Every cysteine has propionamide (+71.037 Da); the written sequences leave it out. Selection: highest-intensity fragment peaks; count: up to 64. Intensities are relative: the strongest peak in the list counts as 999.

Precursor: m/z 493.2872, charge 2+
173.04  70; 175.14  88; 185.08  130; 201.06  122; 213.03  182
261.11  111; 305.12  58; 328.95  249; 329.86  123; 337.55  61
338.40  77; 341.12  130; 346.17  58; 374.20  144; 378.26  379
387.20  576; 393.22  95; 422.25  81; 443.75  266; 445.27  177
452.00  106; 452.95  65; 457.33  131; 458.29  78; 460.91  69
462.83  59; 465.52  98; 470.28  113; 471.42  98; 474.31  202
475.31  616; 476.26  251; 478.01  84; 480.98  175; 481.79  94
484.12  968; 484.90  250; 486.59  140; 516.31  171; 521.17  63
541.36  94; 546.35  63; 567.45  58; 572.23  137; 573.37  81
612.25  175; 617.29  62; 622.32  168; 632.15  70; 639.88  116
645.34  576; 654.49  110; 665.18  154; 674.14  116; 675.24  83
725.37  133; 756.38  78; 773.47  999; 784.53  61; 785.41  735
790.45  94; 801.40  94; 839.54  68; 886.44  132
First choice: VLQEAAINK - 99%
Chemical formula: C43H76N12O14
Theoretical neutral mass: 984.5604 Da
Error: -0.6 ppm
Intensity explained: 49%
Bonds covered: 8 of 8
Observed mass: 984.560 Da
Annotated peaks:
173.04  70 unknown; 175.14  88 unknown; 185.08  130 a2; 201.06  122 unknown; 213.03  182 b2
261.11  111 y2; 305.12  58 unknown; 328.95  249 unknown; 329.86  123 unknown; 337.55  61 unknown
338.40  77 unknown; 341.12  130 b3; 346.17  58 unknown; 374.20  144 y3; 378.26  379 y7-H2O(2+)
387.20  576 y7(2+); 393.22  95 unknown; 422.25  81 unknown; 443.75  266 y8(2+); 445.27  177 y4
452.00  106 unknown; 452.95  65 unknown; 457.33  131 unknown; 458.29  78 unknown; 460.91  69 unknown
462.83  59 unknown; 465.52  98 unknown; 470.28  113 b4; 471.42  98 unknown; 474.31  202 unknown
475.31  616 unknown; 476.26  251 unknown; 478.01  84 unknown; 480.98  175 unknown; 481.79  94 unknown
484.12  968 prec-H2O(2+); 484.90  250 unknown; 486.59  140 unknown; 516.31  171 y5; 521.17  63 unknown
541.36  94 b5; 546.35  63 unknown; 567.45  58 unknown; 572.23  137 unknown; 573.37  81 unknown
612.25  175 b6; 617.29  62 unknown; 622.32  168 unknown; 632.15  70 unknown; 639.88  116 unknown
645.34  576 y6; 654.49  110 unknown; 665.18  154 unknown; 674.14  116 unknown; 675.24  83 unknown
725.37  133 b7; 756.38  78 y7-NH3; 773.47  999 y7; 784.53  61 unknown; 785.41  735 unknown
790.45  94 unknown; 801.40  94 unknown; 839.54  68 b8; 886.44  132 y8

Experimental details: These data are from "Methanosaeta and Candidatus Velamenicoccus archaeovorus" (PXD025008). Conditions of this sample: run type: fraction series; organism: Methanosaeta and Candidatus Velamenicoccus archaeovorus (enrichment culture); material: cells; medium: methanogenic medium with limonene as carbon source; extract: 10 000 S pellet (10kS cells); fraction: gel slice 10. Cleaved with trypsin. Recorded with CID fragmentation (instrument: LTQ Orbitrap Velos). Low-resolution MS/MS; allow 0.5 m/z on fragment masses.